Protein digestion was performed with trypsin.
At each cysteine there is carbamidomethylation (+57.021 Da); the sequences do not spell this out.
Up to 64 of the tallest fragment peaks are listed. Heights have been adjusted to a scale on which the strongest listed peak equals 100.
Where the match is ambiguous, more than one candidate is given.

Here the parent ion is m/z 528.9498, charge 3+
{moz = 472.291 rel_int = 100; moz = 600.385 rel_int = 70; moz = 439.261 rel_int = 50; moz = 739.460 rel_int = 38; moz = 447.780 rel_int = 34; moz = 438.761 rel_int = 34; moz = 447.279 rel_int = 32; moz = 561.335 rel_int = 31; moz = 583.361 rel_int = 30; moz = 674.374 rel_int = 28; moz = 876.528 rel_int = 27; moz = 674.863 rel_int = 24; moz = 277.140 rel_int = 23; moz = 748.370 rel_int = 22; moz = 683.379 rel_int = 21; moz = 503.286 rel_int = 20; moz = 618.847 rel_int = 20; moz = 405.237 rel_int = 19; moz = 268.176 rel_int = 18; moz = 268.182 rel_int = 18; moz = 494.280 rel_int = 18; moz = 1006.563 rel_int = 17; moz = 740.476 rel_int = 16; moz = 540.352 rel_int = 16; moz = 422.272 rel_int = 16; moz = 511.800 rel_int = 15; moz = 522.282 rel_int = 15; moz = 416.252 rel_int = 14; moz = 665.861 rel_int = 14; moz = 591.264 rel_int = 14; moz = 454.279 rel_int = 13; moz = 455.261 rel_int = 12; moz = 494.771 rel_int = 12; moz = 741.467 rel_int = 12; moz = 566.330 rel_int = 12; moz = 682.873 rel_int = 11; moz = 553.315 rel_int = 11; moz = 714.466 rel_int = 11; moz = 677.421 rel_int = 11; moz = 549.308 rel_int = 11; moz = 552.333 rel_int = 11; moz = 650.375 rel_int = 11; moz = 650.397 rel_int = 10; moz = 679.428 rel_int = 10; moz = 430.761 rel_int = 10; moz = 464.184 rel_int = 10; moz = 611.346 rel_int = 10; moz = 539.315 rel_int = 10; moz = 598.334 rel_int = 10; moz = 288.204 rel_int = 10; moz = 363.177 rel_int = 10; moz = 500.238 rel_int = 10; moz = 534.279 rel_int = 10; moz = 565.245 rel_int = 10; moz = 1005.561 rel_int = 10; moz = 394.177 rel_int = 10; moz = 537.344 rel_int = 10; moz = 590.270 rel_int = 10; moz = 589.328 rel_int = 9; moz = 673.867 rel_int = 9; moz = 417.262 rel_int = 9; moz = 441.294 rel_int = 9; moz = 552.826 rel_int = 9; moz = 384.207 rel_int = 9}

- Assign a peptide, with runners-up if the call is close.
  {"GYQDVEHRKPSIR": "99%"}

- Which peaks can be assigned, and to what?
  288.20 is y2 +IR, 472.29 is y4 +PS, 600.39 is y5 +K, 447.28 is y7^2+ +HR, 511.80 is y8^2+ +E, 561.34 is y9^2+ +V, 618.85 is y10^2+ +D, 682.87 is y11^2+ +Q, 464.18 is b4, 454.28 is y4-H2O, 455.26 is y4-NH3, 583.36 is y5-NH3, 739.46 is y6-NH3, 876.53 is y7-NH3, 438.76 is y7-NH3^2+, 1005.56 is y8-NH3, 503.29 is y8-NH3^2+, 552.33 is y9-H2O^2+, 552.83 is y9-NH3^2+, 673.87 is y11-H2O^2+, 522.28 is int(VEHR), 447.78 is y7^2+ isotope

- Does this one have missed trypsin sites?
  Yes: after R8 (1 in all).